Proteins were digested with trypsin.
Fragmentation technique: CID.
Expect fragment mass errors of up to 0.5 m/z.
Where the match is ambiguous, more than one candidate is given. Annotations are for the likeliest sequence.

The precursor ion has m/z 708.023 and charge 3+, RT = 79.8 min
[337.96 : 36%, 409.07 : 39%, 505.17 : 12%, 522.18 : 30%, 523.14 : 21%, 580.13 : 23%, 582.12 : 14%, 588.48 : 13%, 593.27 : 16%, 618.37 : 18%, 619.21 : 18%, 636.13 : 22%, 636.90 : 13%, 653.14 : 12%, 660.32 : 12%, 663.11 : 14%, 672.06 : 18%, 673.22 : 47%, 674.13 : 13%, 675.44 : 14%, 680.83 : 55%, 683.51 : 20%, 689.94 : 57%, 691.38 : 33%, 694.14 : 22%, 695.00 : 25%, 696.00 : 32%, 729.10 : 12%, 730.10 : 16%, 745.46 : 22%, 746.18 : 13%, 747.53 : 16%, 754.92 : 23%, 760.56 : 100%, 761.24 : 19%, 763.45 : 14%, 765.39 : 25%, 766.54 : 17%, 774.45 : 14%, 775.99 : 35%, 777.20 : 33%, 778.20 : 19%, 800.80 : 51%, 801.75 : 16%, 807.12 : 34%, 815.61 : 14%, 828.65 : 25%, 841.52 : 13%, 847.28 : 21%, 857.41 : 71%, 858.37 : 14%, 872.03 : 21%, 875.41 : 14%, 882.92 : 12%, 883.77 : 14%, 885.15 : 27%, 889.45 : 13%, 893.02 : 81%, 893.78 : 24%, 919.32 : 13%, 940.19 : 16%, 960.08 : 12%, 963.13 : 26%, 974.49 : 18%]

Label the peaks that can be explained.
337.96 = y2, 409.07 = y3, 522.18 = y4, 580.13 = b11^2, 593.27 = y5, 673.22 = b12^2, 729.10 = b6, 765.39 = b14^2, 800.80 = b15^2, 857.41 = b16^2, 893.02 = b17^2, 974.49 = b18^2

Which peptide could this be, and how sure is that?
VHESLYC(cam)AAGAWALALAYR
P(correct): 99%

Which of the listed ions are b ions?
b6, b11, b12, b14, b15, b16, b17 and b18.

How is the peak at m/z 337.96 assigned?
m/z 337.96 is labelled y2, which refers to the last 2 residues (YR), charge 1+.

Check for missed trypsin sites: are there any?
No, none.

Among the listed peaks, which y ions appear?
y2, y3, y4 and y5.